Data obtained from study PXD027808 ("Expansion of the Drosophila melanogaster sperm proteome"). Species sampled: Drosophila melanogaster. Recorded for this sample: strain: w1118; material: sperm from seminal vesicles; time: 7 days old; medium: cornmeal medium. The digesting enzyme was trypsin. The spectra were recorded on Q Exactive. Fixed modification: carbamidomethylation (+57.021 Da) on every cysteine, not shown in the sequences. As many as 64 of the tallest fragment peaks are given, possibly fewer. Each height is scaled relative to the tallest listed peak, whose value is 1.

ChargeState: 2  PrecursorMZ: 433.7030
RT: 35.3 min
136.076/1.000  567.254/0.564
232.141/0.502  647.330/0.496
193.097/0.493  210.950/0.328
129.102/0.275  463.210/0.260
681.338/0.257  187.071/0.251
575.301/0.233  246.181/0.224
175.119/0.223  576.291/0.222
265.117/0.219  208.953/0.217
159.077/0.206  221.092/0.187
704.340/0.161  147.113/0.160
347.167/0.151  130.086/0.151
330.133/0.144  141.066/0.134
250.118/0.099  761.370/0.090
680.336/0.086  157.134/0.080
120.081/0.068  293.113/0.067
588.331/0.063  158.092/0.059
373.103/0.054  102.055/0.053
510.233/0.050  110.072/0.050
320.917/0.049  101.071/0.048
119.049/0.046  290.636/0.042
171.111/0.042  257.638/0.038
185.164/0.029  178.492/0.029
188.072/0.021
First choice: GEIGYN[Deamidated]GR (99%)
Modified residues: deamidation on N6 | Chemical formula: C36H55N11O14 | Calculated mass: 865.3930 Da | Precursor mass error: -1.8 ppm | Explained intensity: 38% | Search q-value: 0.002 | Protein: Viking, isoform A (vkg, Q9VMV5) | Precursor neutral mass: 865.391 Da
Identified fragments:
136.076/1.000 [imm. Y]  567.254/0.564 [y5]
232.141/0.502 [y2]  647.330/0.496 [?]
193.097/0.493 [?]  210.950/0.328 [?]
129.102/0.275 [?]  463.210/0.260 [?]
681.338/0.257 [?]  187.071/0.251 [b2]
575.301/0.233 [?]  246.181/0.224 [?]
175.119/0.223 [y1]  576.291/0.222 [?]
265.117/0.219 [?]  208.953/0.217 [?]
159.077/0.206 [a2]  221.092/0.187 [?]
704.340/0.161 [?]  147.113/0.160 [?]
347.167/0.151 [y3]  130.086/0.151 [?]
330.133/0.144 [?]  141.066/0.134 [?]
250.118/0.099 [?]  761.370/0.090 [?]
680.336/0.086 [y6]  157.134/0.080 [?]
120.081/0.068 [?]  293.113/0.067 [?]
588.331/0.063 [?]  158.092/0.059 [y1-NH3]
373.103/0.054 [?]  102.055/0.053 [imm. E]
510.233/0.050 [y4]  110.072/0.050 [?]
320.917/0.049 [?]  101.071/0.048 [?]
119.049/0.046 [?]  290.636/0.042 [?]
171.111/0.042 [?]  257.638/0.038 [?]
185.164/0.029 [?]  178.492/0.029 [?]
188.072/0.021 [?]